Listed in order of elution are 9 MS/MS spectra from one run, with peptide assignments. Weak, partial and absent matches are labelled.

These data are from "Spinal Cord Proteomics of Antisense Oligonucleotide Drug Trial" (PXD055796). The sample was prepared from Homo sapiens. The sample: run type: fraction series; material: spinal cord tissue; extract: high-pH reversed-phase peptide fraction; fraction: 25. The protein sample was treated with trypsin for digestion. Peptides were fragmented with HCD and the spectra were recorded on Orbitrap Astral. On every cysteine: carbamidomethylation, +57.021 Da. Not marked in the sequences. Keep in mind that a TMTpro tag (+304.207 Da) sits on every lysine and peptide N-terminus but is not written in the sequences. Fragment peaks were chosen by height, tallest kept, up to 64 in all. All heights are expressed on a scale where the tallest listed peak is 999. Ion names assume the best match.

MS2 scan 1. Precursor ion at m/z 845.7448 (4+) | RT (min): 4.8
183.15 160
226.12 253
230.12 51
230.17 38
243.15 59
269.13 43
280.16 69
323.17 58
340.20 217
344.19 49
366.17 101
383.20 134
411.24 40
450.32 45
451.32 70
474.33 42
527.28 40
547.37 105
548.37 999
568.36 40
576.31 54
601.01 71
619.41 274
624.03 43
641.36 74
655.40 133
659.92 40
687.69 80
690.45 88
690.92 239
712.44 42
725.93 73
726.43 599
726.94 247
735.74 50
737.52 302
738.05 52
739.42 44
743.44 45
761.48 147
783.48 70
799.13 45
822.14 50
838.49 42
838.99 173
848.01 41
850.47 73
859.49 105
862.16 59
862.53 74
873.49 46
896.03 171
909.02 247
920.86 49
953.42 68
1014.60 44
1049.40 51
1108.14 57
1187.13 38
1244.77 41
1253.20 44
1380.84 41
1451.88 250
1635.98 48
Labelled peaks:
548.37  y2+
726.43  b9++
737.52  b1+
619.41  y3+
226.12  internal-PQ
1451.88  b9+
690.92  b8++
838.99  b11++
761.48  y5+
655.40  b7++
690.45  y4+
862.53  y6+
451.32  y1+
474.33  b3++
1380.84  b8+
568.36  b5++
Suggested sequence: KPLTSSSAAPQRPISTQ(deam)RTAAAPK selected as M+2
Estimated probability: 55%
Runners-up: KPLTSSSAAPQ(deam)RPISTQRTAAAPK selected as M+2, 20%; KPLTSSSAAPQRPISTQRTAAAPK selected as M+3, 15%
The 1 Da shift has two readings: isotope or deamidation.
Source protein: Microtubule-associated protein RP/EB family member 1 (MAPRE1, Q15691)
Position in protein: 151-174
Observed mass: 3378.950 Da (M+2 peak)

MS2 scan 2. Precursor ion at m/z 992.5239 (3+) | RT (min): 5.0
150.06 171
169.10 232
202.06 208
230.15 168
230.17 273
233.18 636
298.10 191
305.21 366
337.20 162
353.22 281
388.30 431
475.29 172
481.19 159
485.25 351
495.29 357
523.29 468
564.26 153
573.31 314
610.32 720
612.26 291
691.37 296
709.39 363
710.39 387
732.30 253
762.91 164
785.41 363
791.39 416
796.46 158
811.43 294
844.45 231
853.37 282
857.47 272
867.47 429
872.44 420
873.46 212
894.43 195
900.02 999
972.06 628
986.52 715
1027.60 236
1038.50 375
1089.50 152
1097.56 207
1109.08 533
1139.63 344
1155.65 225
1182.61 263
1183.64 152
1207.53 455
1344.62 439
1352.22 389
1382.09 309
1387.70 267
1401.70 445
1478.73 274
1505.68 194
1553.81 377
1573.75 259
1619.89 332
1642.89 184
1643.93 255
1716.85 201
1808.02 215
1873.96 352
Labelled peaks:
610.32  b3+
986.52  parent-NH3+++
972.06  y12++
523.29  b2+
872.44  b5+
710.39  b4+ iso1
305.21  tag ion
709.39  b4+
495.29  a2+
691.37  b4-H2O+
857.47  y5+
844.45  a5+
Suggested sequence: SMSVYCTPN(deam)KPSRTSMSK selected as M+1
Estimated probability: 55%
Runners-up: something else, 45%
Observed mass: 2974.550 Da (M+1 peak)

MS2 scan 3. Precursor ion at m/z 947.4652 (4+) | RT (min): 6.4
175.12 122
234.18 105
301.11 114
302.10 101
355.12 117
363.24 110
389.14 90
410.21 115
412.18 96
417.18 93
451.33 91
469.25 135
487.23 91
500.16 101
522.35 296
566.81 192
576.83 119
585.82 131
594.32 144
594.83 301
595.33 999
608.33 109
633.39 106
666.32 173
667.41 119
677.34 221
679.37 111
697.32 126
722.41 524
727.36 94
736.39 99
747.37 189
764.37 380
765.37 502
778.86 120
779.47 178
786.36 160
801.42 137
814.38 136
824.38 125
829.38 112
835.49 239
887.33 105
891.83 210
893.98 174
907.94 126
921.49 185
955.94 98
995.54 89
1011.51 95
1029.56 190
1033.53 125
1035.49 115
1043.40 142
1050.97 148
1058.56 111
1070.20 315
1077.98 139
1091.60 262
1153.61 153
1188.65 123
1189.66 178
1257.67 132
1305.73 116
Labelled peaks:
764.37  b5+
594.83  y9++
522.35  y2+
1091.60  y8+
677.34  b4+
921.49  y16++
1189.66  y9+ iso1
585.82  y9-H2O++
1188.65  y9+
633.39  y3-H2O+
Suggested sequence: GEGESPPVN(deam)GTDEAAGATGDAIEPAPPSQGAEAK
Estimated probability: 50%
Runners-up: GEGESPPVNGTDEAAGATGDAIEPAPPSQ(deam)GAEAK, 10%; something else, 40%
Localization is not certain.
Observed mass: 3785.832 Da

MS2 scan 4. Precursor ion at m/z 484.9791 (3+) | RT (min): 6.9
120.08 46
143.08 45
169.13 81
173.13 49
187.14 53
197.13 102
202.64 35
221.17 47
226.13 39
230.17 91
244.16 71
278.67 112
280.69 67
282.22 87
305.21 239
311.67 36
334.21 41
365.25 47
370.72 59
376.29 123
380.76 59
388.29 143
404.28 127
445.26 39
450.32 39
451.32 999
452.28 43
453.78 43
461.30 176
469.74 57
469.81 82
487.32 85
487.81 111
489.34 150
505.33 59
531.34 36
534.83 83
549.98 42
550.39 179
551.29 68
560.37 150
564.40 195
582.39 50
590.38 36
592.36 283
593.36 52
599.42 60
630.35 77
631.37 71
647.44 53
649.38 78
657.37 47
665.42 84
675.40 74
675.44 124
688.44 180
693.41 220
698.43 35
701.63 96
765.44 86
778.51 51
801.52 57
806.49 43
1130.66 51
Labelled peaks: none made
Suggested sequence: unknown
Observed mass: 1451.915 Da

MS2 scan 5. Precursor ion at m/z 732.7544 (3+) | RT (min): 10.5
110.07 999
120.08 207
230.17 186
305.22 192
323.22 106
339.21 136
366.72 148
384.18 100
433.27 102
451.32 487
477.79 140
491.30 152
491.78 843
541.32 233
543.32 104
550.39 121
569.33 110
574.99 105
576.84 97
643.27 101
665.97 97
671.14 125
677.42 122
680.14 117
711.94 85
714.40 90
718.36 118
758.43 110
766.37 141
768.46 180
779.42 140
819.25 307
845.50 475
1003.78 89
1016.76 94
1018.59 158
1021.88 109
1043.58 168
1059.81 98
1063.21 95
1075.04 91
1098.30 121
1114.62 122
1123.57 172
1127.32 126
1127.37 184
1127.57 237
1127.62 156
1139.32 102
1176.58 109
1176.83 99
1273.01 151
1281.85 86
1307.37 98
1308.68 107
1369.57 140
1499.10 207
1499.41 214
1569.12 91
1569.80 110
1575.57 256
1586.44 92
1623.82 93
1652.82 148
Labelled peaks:
110.07  imm H
491.78  b6++
451.32  y1+
845.50  b5+
541.32  b7++
120.08  imm F
305.22  tag ion
768.46  y4+
1043.58  y6+
1114.62  y7+
550.39  y2+
433.27  b1+
576.84  b8++
714.40  b10++
Suggested sequence: QIADIHVAFQSMVK selected as M+1
Estimated probability: 99%
Chemical formula: C87[13C]14H165N21[15N]4O26S
Source protein: Nesprin-1 (SYNE1, Q8NF91)
Position in protein: 900-913
Observed mass: 2195.241 Da (M+1 peak)

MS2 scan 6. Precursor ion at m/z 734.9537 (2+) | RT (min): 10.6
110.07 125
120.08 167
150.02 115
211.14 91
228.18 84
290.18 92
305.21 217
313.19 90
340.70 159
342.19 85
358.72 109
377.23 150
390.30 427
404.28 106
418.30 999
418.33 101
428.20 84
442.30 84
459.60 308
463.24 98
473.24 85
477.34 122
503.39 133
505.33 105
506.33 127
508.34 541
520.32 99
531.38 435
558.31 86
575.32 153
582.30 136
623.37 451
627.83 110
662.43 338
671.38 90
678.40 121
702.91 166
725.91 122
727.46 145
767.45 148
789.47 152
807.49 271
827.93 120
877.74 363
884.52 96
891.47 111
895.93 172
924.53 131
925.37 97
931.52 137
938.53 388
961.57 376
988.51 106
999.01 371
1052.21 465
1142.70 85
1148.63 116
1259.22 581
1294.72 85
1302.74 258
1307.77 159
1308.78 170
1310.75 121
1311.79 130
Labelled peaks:
418.30  b1+
508.34  y2+
623.37  y3+
531.38  b2+
390.30  a1+
938.53  y6+
961.57  b6+
662.43  b3+
807.49  y5+
305.21  tag ion
503.39  a2+
Suggested sequence: ILMAIN(deam)GK
Estimated probability: 98%
Chemical formula: C54[13C]14H119N11[15N]4O17S
Mass error: -3.5 ppm
Source protein: Membrane-associated progesterone receptor component 1 (PGRMC1, O00264)
Position in protein: 89-96
Observed mass: 1467.893 Da

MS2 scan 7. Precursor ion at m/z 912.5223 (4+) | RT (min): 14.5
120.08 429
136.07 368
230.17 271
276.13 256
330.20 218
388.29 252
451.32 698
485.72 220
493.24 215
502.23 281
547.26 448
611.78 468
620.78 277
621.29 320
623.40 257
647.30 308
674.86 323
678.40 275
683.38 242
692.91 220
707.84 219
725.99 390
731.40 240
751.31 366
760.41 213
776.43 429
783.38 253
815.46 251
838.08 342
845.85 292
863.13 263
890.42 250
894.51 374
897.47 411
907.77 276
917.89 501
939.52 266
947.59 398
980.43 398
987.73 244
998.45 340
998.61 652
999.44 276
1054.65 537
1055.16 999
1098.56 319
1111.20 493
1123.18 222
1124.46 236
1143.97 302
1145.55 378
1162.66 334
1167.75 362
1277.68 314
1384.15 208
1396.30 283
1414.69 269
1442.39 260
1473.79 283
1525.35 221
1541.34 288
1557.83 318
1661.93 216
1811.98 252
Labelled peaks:
451.32  y1+
1054.65  y13++
1111.20  y14++
120.08  imm F
980.43  b6-H2O+
947.59  y11++
725.99  y7++
1167.75  y15++
998.45  b6+
907.77  parent-NH3++++
Suggested sequence: TCESDTLEALLLTASERPKPLLFK selected as M+2
Estimated probability: 90%
Chemical formula: C145[13C]21H277N33[15N]6O48S
Source protein: UDP-glucose:glycoprotein glucosyltransferase 1 (UGGT1, Q9NYU2)
Position in protein: 158-181
Observed mass: 3646.060 Da (M+2 peak)

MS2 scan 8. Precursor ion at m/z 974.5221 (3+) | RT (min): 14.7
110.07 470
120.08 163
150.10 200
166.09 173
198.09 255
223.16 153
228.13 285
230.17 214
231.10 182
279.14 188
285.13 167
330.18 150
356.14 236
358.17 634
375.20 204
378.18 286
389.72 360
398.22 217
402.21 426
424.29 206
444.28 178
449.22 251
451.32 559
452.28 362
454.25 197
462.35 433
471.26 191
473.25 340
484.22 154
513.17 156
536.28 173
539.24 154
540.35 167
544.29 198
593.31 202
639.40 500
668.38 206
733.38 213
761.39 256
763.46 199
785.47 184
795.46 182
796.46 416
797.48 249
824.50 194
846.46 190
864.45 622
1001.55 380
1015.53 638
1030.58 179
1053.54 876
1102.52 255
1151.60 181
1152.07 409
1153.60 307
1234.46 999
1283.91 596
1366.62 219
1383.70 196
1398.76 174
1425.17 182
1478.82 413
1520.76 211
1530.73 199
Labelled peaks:
1053.54  b6+
358.17  internal-PPY
451.32  y1+
639.40  y3+
110.07  imm H
1001.55  y6+
452.28  b1+
356.14  internal-EEP
398.22  internal-IHF
424.29  a1+
375.20  internal-FLN
471.26  internal-PPYI
795.46  b4+
1398.76  y9+
120.08  imm F
Suggested sequence: FEITEEPPYIHFLNTFTSK
Estimated probability: 70%
Runners-up: something else, 30%
Observed mass: 2920.544 Da

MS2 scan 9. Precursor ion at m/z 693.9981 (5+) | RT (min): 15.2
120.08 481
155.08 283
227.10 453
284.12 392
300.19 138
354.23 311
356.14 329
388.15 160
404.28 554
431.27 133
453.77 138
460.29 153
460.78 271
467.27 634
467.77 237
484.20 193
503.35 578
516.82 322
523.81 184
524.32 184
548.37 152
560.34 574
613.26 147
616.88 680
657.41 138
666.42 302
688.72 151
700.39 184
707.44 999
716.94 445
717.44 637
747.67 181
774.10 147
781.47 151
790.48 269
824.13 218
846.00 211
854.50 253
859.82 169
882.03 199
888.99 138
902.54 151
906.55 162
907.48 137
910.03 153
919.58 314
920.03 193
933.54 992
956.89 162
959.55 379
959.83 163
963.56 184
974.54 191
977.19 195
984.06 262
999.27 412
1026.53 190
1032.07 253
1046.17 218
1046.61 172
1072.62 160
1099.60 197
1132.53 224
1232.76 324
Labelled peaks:
707.44  b4+
933.54  b6+
616.88  y9++
717.44  y11++ iso1
503.35  b2+
560.34  y8++
404.28  b1+
120.08  imm F
227.10  internal-PE
716.94  y11++
284.12  internal-GPE
356.14  internal-PEE
1232.76  y9+
516.82  y7++
919.58  y6+
666.42  y10++
155.08  internal-GP
790.48  y12++
854.50  y13++
1032.07  y16++
846.00  y13-NH3++
484.20  internal-PEEQ
974.54  y15-H2O++
1046.61  b7+
460.29  y6++
910.03  y14-H2O++
548.37  y2+
781.47  y12-H2O++
902.54  y6-NH3+
774.10  y19+++
300.19  internal-LVS
657.41  y10-H2O++
Suggested sequence: VVFGPELVSLGPEEQFTVLSLSAGRPK selected as M+1
Estimated probability: 99%
Chemical formula: C147[13C]14H260N34[15N]4O45
Source protein: Major vault protein (MVP, Q14764)
Position in protein: 480-506
Observed mass: 3464.954 Da (M+1 peak)